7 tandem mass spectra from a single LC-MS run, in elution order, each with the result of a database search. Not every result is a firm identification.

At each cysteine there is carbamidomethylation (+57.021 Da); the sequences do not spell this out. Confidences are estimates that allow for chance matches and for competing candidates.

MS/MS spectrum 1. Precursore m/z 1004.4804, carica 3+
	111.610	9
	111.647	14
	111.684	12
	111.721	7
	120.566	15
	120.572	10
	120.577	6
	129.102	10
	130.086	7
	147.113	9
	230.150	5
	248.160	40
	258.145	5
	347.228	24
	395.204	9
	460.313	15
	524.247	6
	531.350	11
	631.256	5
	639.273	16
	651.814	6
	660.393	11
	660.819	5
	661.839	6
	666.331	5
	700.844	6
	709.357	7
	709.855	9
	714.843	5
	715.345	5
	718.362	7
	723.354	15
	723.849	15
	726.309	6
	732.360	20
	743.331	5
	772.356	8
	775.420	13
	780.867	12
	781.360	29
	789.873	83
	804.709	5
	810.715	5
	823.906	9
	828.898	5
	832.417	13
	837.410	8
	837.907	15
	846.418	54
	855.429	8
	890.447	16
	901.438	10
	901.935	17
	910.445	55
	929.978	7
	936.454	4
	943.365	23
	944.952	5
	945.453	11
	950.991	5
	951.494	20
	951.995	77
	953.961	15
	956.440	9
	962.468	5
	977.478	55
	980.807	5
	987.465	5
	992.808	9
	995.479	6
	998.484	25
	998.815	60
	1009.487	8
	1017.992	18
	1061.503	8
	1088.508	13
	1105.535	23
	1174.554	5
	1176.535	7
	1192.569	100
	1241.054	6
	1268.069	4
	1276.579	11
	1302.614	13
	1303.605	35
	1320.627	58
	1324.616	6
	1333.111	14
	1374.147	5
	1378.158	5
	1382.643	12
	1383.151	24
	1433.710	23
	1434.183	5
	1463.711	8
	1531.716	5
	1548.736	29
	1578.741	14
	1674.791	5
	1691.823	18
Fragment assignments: -
Best hit: no reliable match

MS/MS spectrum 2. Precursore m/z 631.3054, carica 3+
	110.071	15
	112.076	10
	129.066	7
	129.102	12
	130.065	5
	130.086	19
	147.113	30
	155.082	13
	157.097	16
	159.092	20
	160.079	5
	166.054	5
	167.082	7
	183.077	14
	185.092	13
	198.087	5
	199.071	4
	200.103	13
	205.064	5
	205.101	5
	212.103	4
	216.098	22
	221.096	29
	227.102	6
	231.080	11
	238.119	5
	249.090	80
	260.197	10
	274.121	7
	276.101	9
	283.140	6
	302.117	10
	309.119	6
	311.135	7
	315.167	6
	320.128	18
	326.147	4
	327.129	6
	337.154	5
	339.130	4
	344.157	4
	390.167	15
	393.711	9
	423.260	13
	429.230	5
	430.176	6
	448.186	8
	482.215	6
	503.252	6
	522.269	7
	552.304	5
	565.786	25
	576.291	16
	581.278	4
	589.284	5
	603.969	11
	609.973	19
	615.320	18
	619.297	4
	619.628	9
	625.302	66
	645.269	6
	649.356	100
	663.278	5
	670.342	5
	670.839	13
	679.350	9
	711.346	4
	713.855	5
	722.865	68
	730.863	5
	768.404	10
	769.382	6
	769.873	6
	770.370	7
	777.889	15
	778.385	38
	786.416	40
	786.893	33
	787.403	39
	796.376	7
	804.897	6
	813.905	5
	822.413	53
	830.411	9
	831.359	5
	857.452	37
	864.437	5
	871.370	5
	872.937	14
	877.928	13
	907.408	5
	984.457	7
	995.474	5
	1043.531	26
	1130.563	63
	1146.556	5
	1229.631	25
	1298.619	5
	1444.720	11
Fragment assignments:
- 147.113: y1
- 260.197: y2
- 423.260: y3
- 552.304: y4
- 649.356: y5
- 786.416: y6
- 393.711: y6++
- 857.452: y7
- 429.230: y7++
- 1043.531: y8
- 522.269: y8++
- 1130.563: y9
- 565.786: y9++
- 1229.631: y10
- 615.320: y10++
- 679.350: y11++
- 1444.720: y12
- 722.865: y12++
- 786.893: y13++
- 822.413: y14++
- 872.937: y15++
- 249.090: b2
- 320.128: b3
- 448.186: b4
- 663.278: b6
- 129.102: y1-H2O
- 130.086: y1-NH3
- 768.404: y6-H2O
- 769.382: y6-NH3
- 670.342: y11-H2O++
- 670.839: y11-NH3++
- 713.855: y12-H2O++
- 777.889: y13-H2O++
- 778.385: y13-NH3++
- 813.905: y14-NH3++
- 185.092: b2-CH4SO
- 231.080: b2-H2O
- 302.117: b3-H2O
- 430.176: b4-H2O
- 645.269: b6-H2O
- 831.359: b8-H2O
- 221.096: a2
- 609.973: p-CH4SO+++
- 625.302: p-H2O+++
- 198.087: int. QS-H2O
- 200.103: int. AQ
- 216.098: int. QS
- 227.102: int. PE
- 274.121: int. SW
- 315.167: int. SQV
- 326.147: int. QSQ-H2O
- 344.157: int. QSQ
- 390.167: int. PEY
- 482.215: int. SWAH
- 503.252: int. PEYI
- 110.071: H immonium
- 159.092: W immonium
Best hit: M[Oxidation]TAQSQVSWAHPEYIK (firm)

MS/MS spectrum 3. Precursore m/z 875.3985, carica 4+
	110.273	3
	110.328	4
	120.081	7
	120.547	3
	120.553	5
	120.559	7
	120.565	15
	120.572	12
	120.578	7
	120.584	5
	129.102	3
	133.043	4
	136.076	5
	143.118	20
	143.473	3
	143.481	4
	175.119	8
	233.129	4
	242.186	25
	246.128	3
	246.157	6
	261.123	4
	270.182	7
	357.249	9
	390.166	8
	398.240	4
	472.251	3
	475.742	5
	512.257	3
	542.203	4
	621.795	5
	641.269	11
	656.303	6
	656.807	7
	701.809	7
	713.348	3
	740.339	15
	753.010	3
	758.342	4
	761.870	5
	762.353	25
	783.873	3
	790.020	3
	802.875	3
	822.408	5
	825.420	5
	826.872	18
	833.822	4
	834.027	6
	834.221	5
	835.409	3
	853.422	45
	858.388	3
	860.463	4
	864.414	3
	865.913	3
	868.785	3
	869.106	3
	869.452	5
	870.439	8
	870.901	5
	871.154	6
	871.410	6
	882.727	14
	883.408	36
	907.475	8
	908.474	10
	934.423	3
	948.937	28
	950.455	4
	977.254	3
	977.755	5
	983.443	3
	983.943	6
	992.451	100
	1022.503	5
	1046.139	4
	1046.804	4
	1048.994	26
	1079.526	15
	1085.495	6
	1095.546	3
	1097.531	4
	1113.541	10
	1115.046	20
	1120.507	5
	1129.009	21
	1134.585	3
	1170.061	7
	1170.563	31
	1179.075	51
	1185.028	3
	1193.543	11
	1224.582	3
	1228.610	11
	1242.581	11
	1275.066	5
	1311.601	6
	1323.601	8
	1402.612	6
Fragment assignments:
- 175.119: y1
- 246.157: y2
- 512.257: y4
- 762.353: y12++
- 826.872: y13++
- 883.408: y14++
- 948.937: y15++
- 992.451: y16++
- 1048.994: y17++
- 1129.009: y18++
- 753.010: y18+++
- 1275.066: y20++
- 882.727: y21+++
- 542.203: b5
- 641.269: b6
- 740.339: b7
- 853.422: b8
- 475.742: b9++
- 1113.541: b10
- 1242.581: b11
- 621.795: b11++
- 1402.612: b12
- 701.809: b12++
- 983.443: y16-H2O++
- 983.943: y16-NH3++
- 835.409: b8-H2O
- 858.388: b15-H2O++
- 870.901: p-H2O++++
- 233.129: int. PY-CO
- 261.123: int. PY
- 390.166: int. PYE
- 133.043: C(cam) immonium
- 136.076: Y immonium
- 871.154: p-H2O++++ isotope
- 871.410: p-H2O++++ 2nd isotope
Best hit: MTDGHVVLPYECISMIEPHREAYEEHEAR (firm)

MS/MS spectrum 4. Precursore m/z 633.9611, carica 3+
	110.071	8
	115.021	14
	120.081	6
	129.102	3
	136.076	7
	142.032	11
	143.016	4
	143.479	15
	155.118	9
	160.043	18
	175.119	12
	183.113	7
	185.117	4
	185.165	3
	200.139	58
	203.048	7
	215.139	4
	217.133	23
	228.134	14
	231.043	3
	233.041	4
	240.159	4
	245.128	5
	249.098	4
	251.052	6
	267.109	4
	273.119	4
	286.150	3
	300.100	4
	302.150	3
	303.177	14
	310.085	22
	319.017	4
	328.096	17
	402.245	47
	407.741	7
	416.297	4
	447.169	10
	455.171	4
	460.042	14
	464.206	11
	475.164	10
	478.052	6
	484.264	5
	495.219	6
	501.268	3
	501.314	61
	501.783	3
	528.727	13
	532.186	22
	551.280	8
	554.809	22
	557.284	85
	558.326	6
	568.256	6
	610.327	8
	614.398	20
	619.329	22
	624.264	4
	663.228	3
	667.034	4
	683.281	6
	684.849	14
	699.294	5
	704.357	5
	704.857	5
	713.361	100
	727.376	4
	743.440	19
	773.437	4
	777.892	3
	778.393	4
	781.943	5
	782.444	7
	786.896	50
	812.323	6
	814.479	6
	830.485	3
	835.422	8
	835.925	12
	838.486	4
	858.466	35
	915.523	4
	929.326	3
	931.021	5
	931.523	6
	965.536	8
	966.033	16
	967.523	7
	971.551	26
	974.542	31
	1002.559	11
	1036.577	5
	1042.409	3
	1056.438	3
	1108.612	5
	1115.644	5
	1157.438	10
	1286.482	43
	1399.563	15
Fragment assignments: -
Best hit: unidentified

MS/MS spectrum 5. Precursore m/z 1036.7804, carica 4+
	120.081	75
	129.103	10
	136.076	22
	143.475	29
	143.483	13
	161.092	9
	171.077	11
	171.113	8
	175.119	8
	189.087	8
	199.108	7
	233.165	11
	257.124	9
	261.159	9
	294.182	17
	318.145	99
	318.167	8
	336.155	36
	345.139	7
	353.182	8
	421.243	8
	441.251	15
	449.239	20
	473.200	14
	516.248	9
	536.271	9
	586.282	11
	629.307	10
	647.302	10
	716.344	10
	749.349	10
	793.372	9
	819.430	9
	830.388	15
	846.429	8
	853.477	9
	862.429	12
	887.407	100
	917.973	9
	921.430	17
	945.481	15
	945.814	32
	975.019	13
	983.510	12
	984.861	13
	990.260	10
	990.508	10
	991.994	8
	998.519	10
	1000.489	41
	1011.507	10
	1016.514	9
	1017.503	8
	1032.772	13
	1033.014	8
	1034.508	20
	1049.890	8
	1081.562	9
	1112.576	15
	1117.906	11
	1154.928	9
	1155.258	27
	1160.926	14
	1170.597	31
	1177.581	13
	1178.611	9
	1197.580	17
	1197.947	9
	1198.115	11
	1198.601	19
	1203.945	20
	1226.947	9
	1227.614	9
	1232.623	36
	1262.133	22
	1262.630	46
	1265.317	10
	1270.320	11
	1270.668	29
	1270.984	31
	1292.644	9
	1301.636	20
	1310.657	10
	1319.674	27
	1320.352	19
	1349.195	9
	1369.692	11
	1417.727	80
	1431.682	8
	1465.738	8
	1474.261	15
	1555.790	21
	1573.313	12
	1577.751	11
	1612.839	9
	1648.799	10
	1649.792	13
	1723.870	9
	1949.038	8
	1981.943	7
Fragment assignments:
- 294.182: y2
- 441.251: y3
- 629.307: y5
- 716.344: y6
- 830.388: y7
- 887.407: y8
- 1000.489: y9
- 1170.597: y11
- 1301.636: y12
- 1577.751: y14
- 1648.799: y15
- 1981.943: y18
- 1262.133: y23++
- 1417.727: y26++
- 945.481: y26+++
- 1474.261: y27++
- 1555.790: y28++
- 1117.906: y30+++
- 1232.623: y33+++
- 1270.320: y34+++
- 189.087: b2
- 336.155: b3
- 449.239: b4
- 536.271: b5
- 793.372: b7
- 921.430: b8
- 1034.508: b9
- 1197.580: b10
- 1310.657: b11
- 129.103: y1-H2O
- 1465.738: y27-NH3++
- 171.077: b2-H2O
- 318.145: b3-H2O
- 647.302: b6-H2O
- 1016.514: b9-H2O
- 1292.644: b11-H2O
- 1349.195: b24-NH3++
- 161.092: a2
- 421.243: a4
- 171.113: int. LG
- 199.108: int. PT
- 233.165: int. FL-CO
- 257.124: int. QQ
- 261.159: int. FL
- 345.139: int. SEQ
- 473.200: int. SEQQ
- 120.081: F immonium
- 136.076: Y immonium
- 945.814: y26+++ isotope
- 1262.630: y23++ isotope
- 1649.792: y15 isotope
Best hit: STFLSEQQLYLPTLGIENKPHVAFEMGLLGNSGMFFK (firm)

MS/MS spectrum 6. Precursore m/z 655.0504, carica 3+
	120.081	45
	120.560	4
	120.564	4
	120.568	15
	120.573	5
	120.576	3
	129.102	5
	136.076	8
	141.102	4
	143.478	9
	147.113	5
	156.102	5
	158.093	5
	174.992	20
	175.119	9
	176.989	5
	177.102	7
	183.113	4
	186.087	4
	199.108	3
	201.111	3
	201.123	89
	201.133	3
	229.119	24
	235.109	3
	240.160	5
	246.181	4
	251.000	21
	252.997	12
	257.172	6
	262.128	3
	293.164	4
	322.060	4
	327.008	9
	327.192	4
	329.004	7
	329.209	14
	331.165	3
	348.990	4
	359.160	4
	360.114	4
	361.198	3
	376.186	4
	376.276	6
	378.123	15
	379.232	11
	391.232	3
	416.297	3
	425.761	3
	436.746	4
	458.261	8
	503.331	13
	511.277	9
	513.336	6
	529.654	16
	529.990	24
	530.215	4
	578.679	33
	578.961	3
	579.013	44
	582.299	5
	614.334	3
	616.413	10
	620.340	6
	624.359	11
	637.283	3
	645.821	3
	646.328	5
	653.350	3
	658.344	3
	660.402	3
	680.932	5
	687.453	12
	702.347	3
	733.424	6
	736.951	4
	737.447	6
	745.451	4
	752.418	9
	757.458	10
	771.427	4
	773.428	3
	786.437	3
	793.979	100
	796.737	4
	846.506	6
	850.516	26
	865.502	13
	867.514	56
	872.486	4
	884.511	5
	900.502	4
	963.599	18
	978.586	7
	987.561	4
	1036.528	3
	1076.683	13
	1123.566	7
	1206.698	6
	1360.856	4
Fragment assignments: -
Best hit: unknown

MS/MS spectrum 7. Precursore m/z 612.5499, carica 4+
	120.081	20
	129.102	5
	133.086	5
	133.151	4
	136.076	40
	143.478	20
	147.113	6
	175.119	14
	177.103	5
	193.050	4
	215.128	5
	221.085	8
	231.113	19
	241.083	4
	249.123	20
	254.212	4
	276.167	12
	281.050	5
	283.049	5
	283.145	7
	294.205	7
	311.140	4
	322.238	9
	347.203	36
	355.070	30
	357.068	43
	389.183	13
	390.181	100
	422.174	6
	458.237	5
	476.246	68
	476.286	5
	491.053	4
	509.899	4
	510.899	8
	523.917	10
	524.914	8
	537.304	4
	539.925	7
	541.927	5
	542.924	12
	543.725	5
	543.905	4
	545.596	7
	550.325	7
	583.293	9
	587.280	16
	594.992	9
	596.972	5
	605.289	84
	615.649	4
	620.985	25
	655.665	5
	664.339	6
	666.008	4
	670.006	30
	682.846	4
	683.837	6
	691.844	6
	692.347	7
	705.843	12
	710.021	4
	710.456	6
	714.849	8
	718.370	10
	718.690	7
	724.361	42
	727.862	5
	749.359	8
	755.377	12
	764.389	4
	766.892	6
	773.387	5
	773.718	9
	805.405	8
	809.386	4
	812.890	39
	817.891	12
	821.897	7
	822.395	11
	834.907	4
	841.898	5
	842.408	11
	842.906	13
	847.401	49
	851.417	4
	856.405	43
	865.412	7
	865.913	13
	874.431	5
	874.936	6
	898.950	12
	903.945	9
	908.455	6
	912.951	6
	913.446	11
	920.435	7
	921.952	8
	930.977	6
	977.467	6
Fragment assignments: -
Best hit: not identified

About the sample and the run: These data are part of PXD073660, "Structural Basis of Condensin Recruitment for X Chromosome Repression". In terms of species, the sample is from Caenorhabditis elegans. Sample details: treatment: BS3 cross-linking; dose: 0.5 mM BS3; extract: in-gel trypsin digest of cross-linked bands. Digestion protease: trypsin. Instrument used: Orbitrap Ascend.